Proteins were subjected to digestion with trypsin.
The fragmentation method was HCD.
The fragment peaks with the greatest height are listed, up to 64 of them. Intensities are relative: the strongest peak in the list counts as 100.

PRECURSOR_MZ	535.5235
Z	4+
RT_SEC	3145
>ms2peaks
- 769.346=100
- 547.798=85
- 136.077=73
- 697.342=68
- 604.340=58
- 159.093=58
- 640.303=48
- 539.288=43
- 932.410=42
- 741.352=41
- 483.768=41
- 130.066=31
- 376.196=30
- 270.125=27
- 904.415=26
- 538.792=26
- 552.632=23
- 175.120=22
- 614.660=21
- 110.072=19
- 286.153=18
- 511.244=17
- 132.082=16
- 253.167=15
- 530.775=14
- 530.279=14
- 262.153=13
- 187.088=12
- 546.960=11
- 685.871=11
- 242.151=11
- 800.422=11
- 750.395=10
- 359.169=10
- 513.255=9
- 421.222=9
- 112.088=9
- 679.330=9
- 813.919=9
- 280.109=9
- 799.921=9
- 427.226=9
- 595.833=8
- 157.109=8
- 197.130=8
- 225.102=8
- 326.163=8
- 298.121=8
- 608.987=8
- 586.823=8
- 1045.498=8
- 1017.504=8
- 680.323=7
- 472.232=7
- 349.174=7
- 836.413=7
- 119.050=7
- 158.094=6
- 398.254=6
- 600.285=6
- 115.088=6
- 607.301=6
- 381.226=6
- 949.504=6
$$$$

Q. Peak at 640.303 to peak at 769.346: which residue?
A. The gap amounts to 129.043; the matching residue is glutamate (E) at residue mass 129.043.

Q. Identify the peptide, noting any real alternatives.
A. (pyro)-QWWREYLQIRPSHNSR, probability 99%

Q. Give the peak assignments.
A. {"y1": 175.12, "y2": 262.15, "y3": 376.20, "y4": 513.26, "y5": 600.29, "y6": 697.34, "y6++": 349.17, "y7++": 427.23, "y8++": 483.77, "y9++": 547.80, "y10++": 604.34, "y11++": 685.87, "y12++": 750.40, "y13+++": 552.63, "y14+++": 614.66, "b2": 298.12, "b4": 640.30, "b5": 769.35, "b6": 932.41, "b7": 1045.50, "b12++": 813.92, "y1-H2O": 157.11, "y1-NH3": 158.09, "y3-NH3": 359.17, "y6-H2O": 679.33, "y7-NH3": 836.41, "y8-NH3": 949.50, "y9-H2O++": 538.79, "y9-NH3++": 539.29, "y10-NH3++": 595.83, "b2-H2O": 280.11, "a2": 270.13, "a5": 741.35, "a6": 904.42, "a7": 1017.50, "internal LQ": 242.15, "internal RE": 286.15, "internal QIR": 398.25, "internal WRE": 472.23, "imm H": 110.07, "imm R-NH3": 112.09, "imm Y": 136.08, "imm W": 159.09}